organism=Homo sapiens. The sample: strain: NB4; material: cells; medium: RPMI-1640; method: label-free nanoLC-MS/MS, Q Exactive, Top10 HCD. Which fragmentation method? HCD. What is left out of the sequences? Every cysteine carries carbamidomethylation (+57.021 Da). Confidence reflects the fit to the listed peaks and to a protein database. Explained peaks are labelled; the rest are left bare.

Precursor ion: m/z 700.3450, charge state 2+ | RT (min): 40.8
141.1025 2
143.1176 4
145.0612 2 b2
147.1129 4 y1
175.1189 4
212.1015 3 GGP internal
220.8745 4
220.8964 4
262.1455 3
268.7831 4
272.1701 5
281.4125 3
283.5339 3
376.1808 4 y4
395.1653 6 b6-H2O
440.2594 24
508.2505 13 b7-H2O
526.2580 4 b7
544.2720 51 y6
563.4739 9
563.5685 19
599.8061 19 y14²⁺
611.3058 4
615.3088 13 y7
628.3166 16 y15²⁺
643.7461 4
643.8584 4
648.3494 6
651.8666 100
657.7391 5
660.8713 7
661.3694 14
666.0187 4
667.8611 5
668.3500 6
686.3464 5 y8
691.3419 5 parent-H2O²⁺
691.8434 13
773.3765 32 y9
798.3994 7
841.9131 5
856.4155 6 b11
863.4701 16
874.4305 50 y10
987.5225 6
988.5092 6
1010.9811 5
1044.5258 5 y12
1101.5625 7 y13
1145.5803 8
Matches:
  SGGPGGLTSAAPAGGDK, probability 0.99
Formula: C57H94N18O23 | Precursor error: +1.1 ppm | Share of listed intensity explained: 44% | Bond coverage: 11 of 16 | Protein: Y-box-binding protein 1 (YBX1, P67809) | Protein positions: 36-52 | Taxon: Homo sapiens | Order not shown by the fragments: S1-G2, G6-L7, P12-A13, G14-D16